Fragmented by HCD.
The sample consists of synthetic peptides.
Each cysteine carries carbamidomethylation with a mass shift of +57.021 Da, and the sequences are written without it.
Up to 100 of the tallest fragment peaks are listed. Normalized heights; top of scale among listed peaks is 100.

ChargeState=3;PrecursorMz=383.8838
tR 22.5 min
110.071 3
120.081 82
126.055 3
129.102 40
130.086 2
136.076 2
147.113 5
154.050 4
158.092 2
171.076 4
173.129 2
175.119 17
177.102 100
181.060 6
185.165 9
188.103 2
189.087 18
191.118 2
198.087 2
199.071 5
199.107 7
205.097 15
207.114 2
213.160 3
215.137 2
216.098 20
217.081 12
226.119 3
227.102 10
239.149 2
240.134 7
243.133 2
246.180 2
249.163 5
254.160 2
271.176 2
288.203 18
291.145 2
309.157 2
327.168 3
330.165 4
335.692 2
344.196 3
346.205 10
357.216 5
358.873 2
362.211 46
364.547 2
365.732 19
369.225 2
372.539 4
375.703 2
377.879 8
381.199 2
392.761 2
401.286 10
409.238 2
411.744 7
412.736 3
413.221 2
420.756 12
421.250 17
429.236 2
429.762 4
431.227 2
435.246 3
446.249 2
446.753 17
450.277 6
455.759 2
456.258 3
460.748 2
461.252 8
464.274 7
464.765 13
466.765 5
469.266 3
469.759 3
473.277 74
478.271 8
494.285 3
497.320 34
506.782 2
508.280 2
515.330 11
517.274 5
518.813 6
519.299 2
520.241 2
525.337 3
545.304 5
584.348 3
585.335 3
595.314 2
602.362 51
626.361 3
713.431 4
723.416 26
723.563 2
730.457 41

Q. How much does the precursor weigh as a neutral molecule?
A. It is 1148.630 Da, since (m/z − 1.00728) × 3 gives that value.

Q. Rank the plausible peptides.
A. {"GFSQKSNLIR": 0.99}

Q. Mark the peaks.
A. 175.119 y1 | 288.203 y2 | 401.286 y3 | 515.330 y4 | 602.362 y5 | 730.457 y6 | 365.732 y6++ | 429.762 y7++ | 473.277 y8++ | 205.097 b2 | 158.092 y1-NH3 | 271.176 y2-NH3 | 497.320 y4-H2O | 584.348 y5-H2O | 585.335 y5-NH3 | 713.431 y6-NH3 | 357.216 y6-NH3++ | 420.756 y7-H2O++ | 421.250 y7-NH3++ | 464.274 y8-H2O++ | 464.765 y8-NH3++ | 309.157 b6-H2O++ | 177.102 a2 | 377.879 p-H2O+++ | 188.103 int SQ-CO | 198.087 int SQ-H2O | 216.098 int SQ | 431.227 int SQKS | 120.081 Imm-F

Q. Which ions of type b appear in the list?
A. b2.

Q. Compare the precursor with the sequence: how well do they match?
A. m/z calculated: 383.8840. Resulting error: -0.6 ppm.